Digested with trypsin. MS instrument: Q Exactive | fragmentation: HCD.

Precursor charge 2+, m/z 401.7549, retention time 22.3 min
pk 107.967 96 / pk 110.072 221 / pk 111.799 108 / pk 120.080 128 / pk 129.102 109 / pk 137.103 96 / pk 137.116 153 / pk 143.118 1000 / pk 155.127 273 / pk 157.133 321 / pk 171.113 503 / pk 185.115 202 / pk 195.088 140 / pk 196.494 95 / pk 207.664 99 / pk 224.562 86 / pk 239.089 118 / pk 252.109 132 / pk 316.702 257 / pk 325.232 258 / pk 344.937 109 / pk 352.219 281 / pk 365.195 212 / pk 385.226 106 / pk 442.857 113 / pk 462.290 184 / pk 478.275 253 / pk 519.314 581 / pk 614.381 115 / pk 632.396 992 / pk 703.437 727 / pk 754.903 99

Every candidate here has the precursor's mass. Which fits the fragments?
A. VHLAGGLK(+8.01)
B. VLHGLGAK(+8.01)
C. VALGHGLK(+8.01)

Option: C; peptide: VALGHGLK(+8.01).

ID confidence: 0.99
Labelled peaks: 110.072 imm. H, 137.116 y1-H2O, 143.118 a2, 155.127 y1, 171.113 b2, 195.088 internal-GH, 252.109 internal-GHG, 316.702 y6 2+, 325.232 y3, 352.219 y7 2+, 365.195 internal-LGHG, 462.290 y4, 478.275 b5, 519.314 y5, 632.396 y6, 703.437 y7